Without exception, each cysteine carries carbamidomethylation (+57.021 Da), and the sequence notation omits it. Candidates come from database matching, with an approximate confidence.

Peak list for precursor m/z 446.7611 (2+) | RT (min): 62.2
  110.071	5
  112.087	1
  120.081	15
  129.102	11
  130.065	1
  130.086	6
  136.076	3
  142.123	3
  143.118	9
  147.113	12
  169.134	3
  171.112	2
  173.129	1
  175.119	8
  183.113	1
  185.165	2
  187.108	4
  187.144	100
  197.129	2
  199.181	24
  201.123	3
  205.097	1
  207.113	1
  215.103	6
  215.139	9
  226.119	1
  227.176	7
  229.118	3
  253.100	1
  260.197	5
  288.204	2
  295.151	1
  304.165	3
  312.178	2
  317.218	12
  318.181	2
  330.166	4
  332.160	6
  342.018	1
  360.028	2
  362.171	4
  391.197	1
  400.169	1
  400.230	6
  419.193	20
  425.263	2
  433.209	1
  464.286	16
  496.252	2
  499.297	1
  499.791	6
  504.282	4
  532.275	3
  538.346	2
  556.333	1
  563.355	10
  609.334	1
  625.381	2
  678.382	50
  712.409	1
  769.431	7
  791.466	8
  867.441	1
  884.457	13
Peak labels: y1 +K at 147.113, y2 +I at 260.197, y3 +G at 317.218, y4 +F at 464.286, y5 +V at 563.355, y6 +D at 678.382, y7 +L at 791.466, b2 +TL at 215.139, b3 +D at 330.166, y1-H2O at 129.102, y1-NH3 at 130.086, b2-H2O at 197.129, a2 at 187.144, int GI-CO at 143.118, int GI at 171.112, int DV-CO at 187.108, int LD-CO at 201.123, int FG at 205.097, int DV at 215.103, int LD at 229.118, int VFG at 304.165, int FGI at 318.181, int DVF at 362.171, int DVFG at 419.193, immonium F at 120.081
First choice: TLDVFGIK (0.99)
Modified residues: none | Formula: C42H69N9O12 | Mass error: +1.2 ppm | Intensity explained: 71% | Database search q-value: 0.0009 | Order not fixed by the main ion series: none

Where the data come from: Enzyme used for proteolysis: trypsin. The instrument in this experiment was Orbitrap Exploris 480; ions were fragmented by HCD.